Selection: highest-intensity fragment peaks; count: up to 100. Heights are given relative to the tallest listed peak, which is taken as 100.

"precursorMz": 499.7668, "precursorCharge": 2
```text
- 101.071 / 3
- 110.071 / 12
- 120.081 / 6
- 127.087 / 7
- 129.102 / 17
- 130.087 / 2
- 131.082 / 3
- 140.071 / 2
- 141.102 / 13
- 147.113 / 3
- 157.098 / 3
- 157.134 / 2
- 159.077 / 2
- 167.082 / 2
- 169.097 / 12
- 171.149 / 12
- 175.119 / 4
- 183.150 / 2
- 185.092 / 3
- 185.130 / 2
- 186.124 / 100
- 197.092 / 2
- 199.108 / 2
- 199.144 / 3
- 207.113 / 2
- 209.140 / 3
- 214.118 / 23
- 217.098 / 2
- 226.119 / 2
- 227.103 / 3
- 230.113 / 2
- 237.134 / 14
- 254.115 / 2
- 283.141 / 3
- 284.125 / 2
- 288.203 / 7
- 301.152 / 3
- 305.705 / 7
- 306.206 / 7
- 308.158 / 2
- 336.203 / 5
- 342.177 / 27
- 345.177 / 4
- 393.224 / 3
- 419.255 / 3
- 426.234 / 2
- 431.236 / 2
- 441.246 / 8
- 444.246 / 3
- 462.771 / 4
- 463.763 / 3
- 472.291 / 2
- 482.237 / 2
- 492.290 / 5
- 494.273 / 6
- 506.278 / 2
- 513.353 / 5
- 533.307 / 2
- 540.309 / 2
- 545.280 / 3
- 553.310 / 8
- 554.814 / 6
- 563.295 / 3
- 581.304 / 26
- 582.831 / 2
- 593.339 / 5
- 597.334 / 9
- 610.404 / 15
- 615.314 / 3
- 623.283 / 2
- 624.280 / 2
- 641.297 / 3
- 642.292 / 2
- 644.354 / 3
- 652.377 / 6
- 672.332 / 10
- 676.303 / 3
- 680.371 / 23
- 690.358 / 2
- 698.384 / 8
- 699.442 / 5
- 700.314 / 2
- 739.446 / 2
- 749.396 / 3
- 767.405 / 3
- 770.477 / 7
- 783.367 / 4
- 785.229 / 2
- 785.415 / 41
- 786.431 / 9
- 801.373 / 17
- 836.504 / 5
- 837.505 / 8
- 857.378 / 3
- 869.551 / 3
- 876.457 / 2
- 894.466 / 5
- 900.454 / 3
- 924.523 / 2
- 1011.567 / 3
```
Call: NVSTGVVHVS
Reliability: confident
Modified residues: none
Elemental formula: C42H71N13O15
Theoretical neutral mass: 997.5193 Da
Bonds covered: 6 of 9
Protein: Small ribosomal subunit protein uS11 (rpsK, B2UNG4)
Residues: 69-78
Cleavage: one end was not made by the enzyme
Peaks accounted for:
a2+ 186.12
y8+ 785.42
y3+ 342.18
y7-H2O+ 680.37
b2+ 214.12
int(GV-CO) 129.10
int(VH) 237.13
int(VV-CO) 171.15
immonium H 110.07
y6+ 597.33
y4+ 441.25
y7+ 698.38
int(VVH) 336.20
int(VSTG) 345.18
int(GVVH) 393.22
int(VH-CO) 209.14
int(VV) 199.14
b3+ 301.15
int(TG-CO) 131.08
y8-H2O+ 767.41
b3-H2O+ 283.14
int(GV) 157.10
b2-NH3+ 197.09
y5+ 540.31
int(TG) 159.08
b3-NH3+ 284.13
b9-NH3+ 876.46

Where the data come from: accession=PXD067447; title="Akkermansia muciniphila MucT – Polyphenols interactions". Organism(s): Akkermansia muciniphila ATCC BAA-835. Conditions of this sample: strain: MucT (ATCC BAA-835); material: cells; medium: basal medium; treatment: vehicle control; time: 21 h. Digestion protease: trypsin. Precursors were fragmented using HCD; instrument: Orbitrap Exploris 480.